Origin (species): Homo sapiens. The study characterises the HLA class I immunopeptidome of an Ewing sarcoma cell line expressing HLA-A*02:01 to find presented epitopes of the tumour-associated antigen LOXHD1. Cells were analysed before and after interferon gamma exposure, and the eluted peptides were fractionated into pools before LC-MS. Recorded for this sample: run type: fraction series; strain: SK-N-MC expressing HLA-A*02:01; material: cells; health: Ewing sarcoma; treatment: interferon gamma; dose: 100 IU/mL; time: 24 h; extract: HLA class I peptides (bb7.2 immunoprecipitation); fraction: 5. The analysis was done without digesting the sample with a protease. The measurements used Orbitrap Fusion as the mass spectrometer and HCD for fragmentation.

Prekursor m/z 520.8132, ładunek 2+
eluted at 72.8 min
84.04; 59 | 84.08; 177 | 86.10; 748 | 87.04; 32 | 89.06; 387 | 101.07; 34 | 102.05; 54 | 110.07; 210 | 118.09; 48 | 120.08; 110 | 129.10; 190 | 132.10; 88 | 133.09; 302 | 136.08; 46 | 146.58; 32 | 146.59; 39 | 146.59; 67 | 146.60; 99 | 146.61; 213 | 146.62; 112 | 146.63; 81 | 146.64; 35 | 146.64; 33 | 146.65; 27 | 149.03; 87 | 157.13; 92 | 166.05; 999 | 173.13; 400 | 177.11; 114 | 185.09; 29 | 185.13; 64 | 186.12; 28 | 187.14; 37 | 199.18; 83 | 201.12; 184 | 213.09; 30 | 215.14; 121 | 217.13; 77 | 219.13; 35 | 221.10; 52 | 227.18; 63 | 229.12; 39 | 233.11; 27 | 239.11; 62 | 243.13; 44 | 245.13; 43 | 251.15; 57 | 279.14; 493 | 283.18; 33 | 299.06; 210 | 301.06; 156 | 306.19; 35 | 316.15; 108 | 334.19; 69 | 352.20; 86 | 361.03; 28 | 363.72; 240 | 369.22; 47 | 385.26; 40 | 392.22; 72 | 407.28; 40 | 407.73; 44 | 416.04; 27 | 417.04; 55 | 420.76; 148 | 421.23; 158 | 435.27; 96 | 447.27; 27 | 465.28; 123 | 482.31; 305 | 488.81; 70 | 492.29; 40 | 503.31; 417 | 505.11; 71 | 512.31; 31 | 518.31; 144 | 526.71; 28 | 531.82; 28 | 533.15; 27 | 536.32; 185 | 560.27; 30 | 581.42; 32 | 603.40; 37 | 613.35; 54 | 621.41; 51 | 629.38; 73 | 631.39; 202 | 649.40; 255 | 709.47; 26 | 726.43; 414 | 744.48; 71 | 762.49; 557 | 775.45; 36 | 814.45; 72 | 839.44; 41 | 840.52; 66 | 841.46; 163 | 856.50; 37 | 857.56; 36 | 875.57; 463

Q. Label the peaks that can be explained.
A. 166.05 -> y1, 86.10 -> imm L/I, 762.49 -> b7, 279.14 -> y2, 875.57 -> b8, 649.40 -> b6, 110.07 -> imm H, 631.39 -> b6-H2O, 536.32 -> b5, 518.31 -> b5-H2O, 465.28 -> int. LIHT, 215.14 -> y2-CH4SO, 435.27 -> b4, 157.13 -> a2, 352.20 -> int. IHT, 392.22 -> y3, 744.48 -> b7-H2O, 488.81 -> p-CH4SO²⁺, 334.19 -> int. IHT-H2O, 185.13 -> b2, 102.05 -> y1-CH4SO, 621.41 -> a6, 407.28 -> a4, 856.50 -> y7, 857.56 -> b8-H2O

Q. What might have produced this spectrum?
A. ALIHTIILM[+15.9949]
Conf.: firm
Looks chimeric with: SLDPFPPRI, charge 2, m/z 521.29; its peaks: 132.10 -> y1, 201.12 -> b2, 316.15 -> b3, 385.26 -> y3, 482.31 -> y4, 560.27 -> b5, 629.38 -> y5, 726.43 -> y6, 841.46 -> y7